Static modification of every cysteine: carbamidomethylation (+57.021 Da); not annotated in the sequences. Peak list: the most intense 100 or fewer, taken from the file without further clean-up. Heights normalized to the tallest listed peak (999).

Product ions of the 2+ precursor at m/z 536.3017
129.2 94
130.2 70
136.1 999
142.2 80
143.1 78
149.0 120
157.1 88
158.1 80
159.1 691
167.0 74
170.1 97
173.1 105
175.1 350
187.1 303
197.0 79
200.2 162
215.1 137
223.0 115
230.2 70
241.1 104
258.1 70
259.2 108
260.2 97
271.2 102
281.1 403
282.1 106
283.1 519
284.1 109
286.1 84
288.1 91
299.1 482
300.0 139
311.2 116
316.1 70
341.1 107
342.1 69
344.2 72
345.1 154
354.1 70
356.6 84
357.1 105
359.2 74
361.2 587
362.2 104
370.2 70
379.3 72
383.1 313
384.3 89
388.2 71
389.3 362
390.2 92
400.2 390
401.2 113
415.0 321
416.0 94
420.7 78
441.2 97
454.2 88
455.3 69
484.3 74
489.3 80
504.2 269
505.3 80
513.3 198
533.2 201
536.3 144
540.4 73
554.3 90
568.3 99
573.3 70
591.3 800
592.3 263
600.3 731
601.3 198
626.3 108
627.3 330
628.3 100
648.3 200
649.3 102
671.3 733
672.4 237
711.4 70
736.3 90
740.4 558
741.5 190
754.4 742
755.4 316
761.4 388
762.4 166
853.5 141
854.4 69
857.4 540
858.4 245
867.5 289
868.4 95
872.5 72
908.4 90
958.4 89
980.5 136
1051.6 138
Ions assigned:
* 671.3 = y7
* 600.3 = y6
* 159.1 = immonium W
* 857.4 = y8
* 400.2 = y4
* 175.1 = y1
* 383.1 = b3-H2O
* 187.1 = a2
* 858.4 = y8 M+1
* 601.3 = y6 M+1
* 513.3 = y5
* 215.1 = b2
* 401.2 = b3
* 384.3 = b3-H2O M+1
* 958.4 = y9
* 454.2 = b4-H2O
* 157.1 = y1-H2O
* 286.1 = y3-NH3
* 197.0 = b2-H2O
Peptide candidates:
  LTWASLPGAR: 99%
Calculated monoisotopic mass: 1070.5873 Da
Precursor mass error: +1.5 ppm
Intensity explained: 28%
Backbone bonds with an ion: 7 of 9
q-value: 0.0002
Observed mass: 1070.589 Da

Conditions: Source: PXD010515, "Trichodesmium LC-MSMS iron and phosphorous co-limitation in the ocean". Sample: Trichodesmium erythraeum IMS101. Recorded for this sample: strain: IMS101. The peptides come from proteins digested with trypsin. Spectrometer: Orbitrap Fusion. Fragment m/z values are accurate only to about 0.5.